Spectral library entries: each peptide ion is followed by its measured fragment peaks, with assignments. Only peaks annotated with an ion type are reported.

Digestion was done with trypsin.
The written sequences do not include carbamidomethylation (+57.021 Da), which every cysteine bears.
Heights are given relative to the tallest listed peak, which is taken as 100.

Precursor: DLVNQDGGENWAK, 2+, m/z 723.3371
101.071: 7.9 "immonium Q"
102.056: 4.6 "immonium E"
129.103: 26.3 "y1-H2O"
130.086: 15.7 "y1-NH3"
147.113: 14.1 "y1"
159.077: 2.2 "internal GE-CO"
159.091: 2.3 "immonium W"
186.125: 2.7 "internal VN-CO"
187.073: 3.0 "internal GE"
200.139: 2.8 "y2-H2O"
201.123: 100.0 "a2"
214.119: 5.5 "internal VN"
218.150: 8.0 "y2"
229.118: 63.6 "b2"
310.173: 2.6 "b3-H2O"
404.231: 5.5 "y3"
518.272: 4.1 "y4"
761.357: 18.5 "y7"
876.380: 20.1 "y8"
Chance of being right: 0.99

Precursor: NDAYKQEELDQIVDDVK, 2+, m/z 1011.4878
147.113: 21.0 "y1"
202.083: 3.8 "a2"
213.051: 4.3 "b2-NH3"
228.171: 4.5 "y2-H2O"
230.077: 62.9 "b2"
244.093: 15.5 "internal DQ"
246.181: 40.0 "y2"
273.119: 6.0 "a3"
283.103: 4.8 "b3-H2O"
284.088: 12.2 "b3-NH3"
292.165: 16.6 "internal YK"
301.114: 100.0 "b3"
330.130: 15.3 "internal VDD"
357.177: 10.6 "internal LDQ"
361.208: 21.0 "y3"
456.243: 5.4 "internal DQIV"
464.178: 9.0 "b4"
476.235: 24.3 "y4"
486.219: 4.3 "internal ELDQ"
575.305: 21.6 "y5"
688.386: 14.5 "y6"
702.317: 2.3 "b6-H2O"
720.332: 8.5 "b6"
779.906: 4.5 "y13++"
799.425: 8.3 "y7-NH3"
816.439: 11.2 "y7"
831.391: 2.6 "b14++"
849.374: 2.6 "b7"
931.474: 7.3 "y8"
1044.552: 3.8 "y9"
1173.604: 6.9 "y10"
1206.522: 2.5 "b10"
1302.634: 17.5 "y11"
1412.702: 4.7 "y12-H2O"
1413.684: 15.6 "y12-NH3"
Chance of being right: 0.99